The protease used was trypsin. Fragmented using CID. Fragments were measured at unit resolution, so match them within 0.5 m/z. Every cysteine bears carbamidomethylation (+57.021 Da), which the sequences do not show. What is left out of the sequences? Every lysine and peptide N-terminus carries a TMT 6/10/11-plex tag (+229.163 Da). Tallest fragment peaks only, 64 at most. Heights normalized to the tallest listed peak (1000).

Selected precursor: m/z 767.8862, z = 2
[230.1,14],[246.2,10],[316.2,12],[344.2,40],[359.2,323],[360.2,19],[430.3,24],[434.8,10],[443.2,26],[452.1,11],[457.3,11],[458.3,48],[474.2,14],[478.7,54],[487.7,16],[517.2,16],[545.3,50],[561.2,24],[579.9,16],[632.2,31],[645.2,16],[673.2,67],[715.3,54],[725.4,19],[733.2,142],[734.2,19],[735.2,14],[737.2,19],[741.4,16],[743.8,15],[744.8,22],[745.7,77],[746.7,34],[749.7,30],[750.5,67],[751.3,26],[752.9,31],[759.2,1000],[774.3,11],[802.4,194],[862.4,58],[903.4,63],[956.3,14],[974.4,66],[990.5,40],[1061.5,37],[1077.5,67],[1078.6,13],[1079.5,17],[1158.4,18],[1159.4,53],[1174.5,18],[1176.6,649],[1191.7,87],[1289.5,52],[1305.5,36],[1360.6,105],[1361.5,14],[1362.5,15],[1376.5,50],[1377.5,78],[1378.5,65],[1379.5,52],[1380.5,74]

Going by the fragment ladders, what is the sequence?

Precursor record: m/z 767.8862 | charge 2+ | neutral mass 1533.758 Da.

y ladder (C-terminus first), start = water + proton (19.018):
y(n) 359.2: +340.2 = an unassigned stretch
y(n) 561.2: +202.0 = possibly A + M, or D + S, or T + T (order not shown)
y(n) 632.2: +71.0 = A
y(n) 733.2: +101.0 = T
y(n) 862.4: +129.2 = E
y(n) 990.5: +128.1 = Q
y(n) 1077.5: +87.0 = S
y(n) 1191.7: +114.2 = N
Going from the last y ion to the whole peptide (MH+): 343.1 = N with the terminal +229.16

b-ion ladder, read starting at the N-terminus, from a single proton (1.007):
b1 344.2: +343.2 = N with the terminal +229.16
b2 458.3: +114.1 = N
b3 545.3: +87.0 = S
b4 673.2: +127.9 = Q
b5 802.4: +129.2 = E
b6 903.4: +101.0 = T
b7 974.4: +71.0 = A
b8 1061.5: +87.1 = S
b9 1176.6: +115.1 = D
b10 1289.5: +112.9 = L/I
b11 1360.6: +71.1 = A
Mass difference, last b ion to MH+ minus H2O: 156.2 = R

The matched peptide reads NNSQETASDIAR and has a calculated mass of 1533.759 Da. The ladders do not distinguish L from I.

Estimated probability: 0.99
Interpreted peaks: 759.2 = prec-H2O(2+), 1176.6 = b9, 359.2 = y3, 802.4 = b5, 733.2 = y7, 1360.6 = b11, 1191.7 = y11, 1077.5 = y10, 673.2 = b4, 974.4 = b7, 903.4 = b6, 862.4 = y8, 715.3 = y7-H2O, 1159.4 = b9-NH3, 1289.5 = b10, 545.3 = b3, 458.3 = b2, 990.5 = y9, 344.2 = b1, 1061.5 = b8, 632.2 = y6, 561.2 = y5, 430.3 = a2, 734.2 = y7 iso1, 360.2 = y3 iso1, 1361.5 = b11 iso1, 1078.6 = y10 iso1